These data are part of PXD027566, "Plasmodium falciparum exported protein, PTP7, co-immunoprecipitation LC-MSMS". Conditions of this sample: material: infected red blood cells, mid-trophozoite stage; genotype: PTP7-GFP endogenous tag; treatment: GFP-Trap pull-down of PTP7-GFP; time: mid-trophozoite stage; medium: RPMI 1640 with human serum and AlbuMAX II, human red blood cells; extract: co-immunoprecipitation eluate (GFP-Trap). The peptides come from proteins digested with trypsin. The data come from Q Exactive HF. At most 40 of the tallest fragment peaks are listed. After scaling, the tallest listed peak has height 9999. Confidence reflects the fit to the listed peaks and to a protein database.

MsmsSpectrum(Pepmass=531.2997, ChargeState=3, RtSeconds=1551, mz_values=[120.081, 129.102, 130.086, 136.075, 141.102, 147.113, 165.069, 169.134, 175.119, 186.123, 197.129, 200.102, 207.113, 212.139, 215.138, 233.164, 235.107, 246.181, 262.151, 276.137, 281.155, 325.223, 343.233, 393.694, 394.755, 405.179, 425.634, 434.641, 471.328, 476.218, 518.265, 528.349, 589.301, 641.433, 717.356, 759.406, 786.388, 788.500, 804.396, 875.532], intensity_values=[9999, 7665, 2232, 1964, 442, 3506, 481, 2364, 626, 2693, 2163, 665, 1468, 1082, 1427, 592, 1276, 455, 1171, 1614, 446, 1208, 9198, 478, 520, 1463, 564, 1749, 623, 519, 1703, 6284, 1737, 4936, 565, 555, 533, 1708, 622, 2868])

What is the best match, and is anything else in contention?
- M[+15.9949]KEIAQSFLGKPVK 0.99

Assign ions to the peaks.
immonium F at 120.081, y3 at 343.233, y1-H2O at 129.102, y5 at 528.349, y6 at 641.433, y1 at 147.113, y8 at 875.532, int GK at 186.123, int PV-CO at 169.134, y1-NH3 at 130.086, int PV at 197.129, b5 at 589.301, y7 at 788.500, b4 at 518.265, b2 at 276.137, int SF-CO at 207.113, b3 at 405.179, int SF at 235.107, y3-H2O at 325.223, b2-CH4SO at 212.139, int AQ at 200.102, y4 at 471.328, b7 at 804.396, b6 at 717.356, b7-H2O at 786.388, y7^2+ at 394.755, b7-H2O^2+ at 393.694, y2 at 246.181

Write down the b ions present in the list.
b2, b3, b4, b5, b6 and b7.

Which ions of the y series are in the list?
y1, y2, y3, y4, y5, y6, y7 and y8.